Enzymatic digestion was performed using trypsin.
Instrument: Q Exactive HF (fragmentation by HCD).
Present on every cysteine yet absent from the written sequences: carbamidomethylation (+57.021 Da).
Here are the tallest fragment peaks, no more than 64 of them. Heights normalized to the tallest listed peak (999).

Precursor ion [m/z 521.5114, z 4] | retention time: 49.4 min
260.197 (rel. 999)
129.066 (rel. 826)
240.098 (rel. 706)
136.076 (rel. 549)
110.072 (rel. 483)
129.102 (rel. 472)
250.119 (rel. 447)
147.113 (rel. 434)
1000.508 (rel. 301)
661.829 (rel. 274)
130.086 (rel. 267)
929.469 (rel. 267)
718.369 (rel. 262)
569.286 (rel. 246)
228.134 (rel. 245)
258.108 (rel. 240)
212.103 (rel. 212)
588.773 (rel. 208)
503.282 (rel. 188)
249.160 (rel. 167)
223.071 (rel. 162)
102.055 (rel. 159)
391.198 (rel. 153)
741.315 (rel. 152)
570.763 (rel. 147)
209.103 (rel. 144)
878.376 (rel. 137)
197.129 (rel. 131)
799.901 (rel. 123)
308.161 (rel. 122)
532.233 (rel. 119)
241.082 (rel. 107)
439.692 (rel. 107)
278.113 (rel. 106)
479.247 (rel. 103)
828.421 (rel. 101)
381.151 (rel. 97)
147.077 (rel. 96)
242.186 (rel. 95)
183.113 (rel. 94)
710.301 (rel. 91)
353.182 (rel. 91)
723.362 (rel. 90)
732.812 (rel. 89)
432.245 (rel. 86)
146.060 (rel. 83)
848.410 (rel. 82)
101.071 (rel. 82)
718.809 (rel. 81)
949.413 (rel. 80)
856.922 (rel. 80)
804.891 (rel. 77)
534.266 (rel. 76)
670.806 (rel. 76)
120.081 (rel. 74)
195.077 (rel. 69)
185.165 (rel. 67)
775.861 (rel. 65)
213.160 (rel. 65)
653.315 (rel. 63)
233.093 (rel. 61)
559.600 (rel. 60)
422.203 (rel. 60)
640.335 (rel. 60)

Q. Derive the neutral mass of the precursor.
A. Mass (neutral) 2082.016 Da, computed as (m/z − 1.00728) × 4.

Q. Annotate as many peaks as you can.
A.
  147.113 y1 +K
  260.197 y2 +I
  432.245 y4 +GD
  503.282 y5 +A
  640.335 y6 +H
  828.421 y8 +ST
  929.469 y9 +T
  1000.508 y10 +A
  569.286 y11++ +H
  661.829 y13++ +NA
  718.369 y14++ +I
  479.247 y14+++
  799.901 y15++ +Y
  856.922 y16++ +N
  258.108 b2 +EQ
  129.102 y1-H2O
  130.086 y1-NH3
  242.186 y2-H2O
  653.315 y13-NH3++
  848.410 y16-NH3++
  240.098 b2-H2O
  241.082 b2-NH3
  353.182 b3-H2O
  102.055 a1
  129.066 int(AG)
  209.103 int(AH)
  228.134 int(IN)
  250.119 int(NY-CO)
  278.113 int(NY)
  381.151 int(HAGD)
  391.198 int(INY)
  101.071 imm. Q
  110.072 imm. H
  136.076 imm. Y

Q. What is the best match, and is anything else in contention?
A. EQINYINAHATSTHAGDIK [firm]

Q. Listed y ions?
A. y1, y2, y4, y5, y6, y8, y9, y10, y11, y13, y14, y15 and y16.